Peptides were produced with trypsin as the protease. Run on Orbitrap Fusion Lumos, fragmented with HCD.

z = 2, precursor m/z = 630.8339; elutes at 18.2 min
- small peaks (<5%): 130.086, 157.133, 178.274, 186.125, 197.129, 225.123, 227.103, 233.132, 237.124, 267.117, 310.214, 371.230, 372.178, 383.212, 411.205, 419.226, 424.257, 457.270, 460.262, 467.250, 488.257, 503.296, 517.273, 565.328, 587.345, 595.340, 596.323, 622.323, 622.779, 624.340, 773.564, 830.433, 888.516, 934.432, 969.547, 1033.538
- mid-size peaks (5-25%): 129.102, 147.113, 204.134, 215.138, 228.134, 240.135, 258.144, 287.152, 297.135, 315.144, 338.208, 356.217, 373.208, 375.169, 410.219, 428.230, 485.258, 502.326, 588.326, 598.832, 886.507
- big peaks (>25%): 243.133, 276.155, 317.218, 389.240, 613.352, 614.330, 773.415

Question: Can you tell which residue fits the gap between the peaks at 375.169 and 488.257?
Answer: Observed difference: 113.088. Matching residue: leucine or isoleucine (L/I). Residue mass: 113.084.

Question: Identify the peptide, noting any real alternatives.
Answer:
1) GGIM[+15.9949]LPEKSQGK, probability 0.99

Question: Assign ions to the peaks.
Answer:
147.113: y1
204.134: y2
419.226: y4
773.415: y7
886.507: y8
1033.538: y9
517.273: y9^2+
228.134: b3
375.169: b4
488.257: b5
129.102: y1-H2O
130.086: y1-NH3
186.125: y2-H2O
424.257: b5-CH4SO
460.262: a5
598.832: precursor-CH4SO^2+
622.323: precursor-NH3^2+

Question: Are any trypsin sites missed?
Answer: 1, after K8.

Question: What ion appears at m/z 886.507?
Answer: The peak at m/z 886.507 belongs to y8, i.e. the last 8 residues (LPEKSQGK), charge 1+.

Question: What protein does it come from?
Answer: 10 kDa heat shock protein, mitochondrial (Hspe1, Q64433), residues 29 to 40 (other genes whose proteins hold it: 1).

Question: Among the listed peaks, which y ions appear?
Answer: y1, y2, y4, y7, y8 and y9.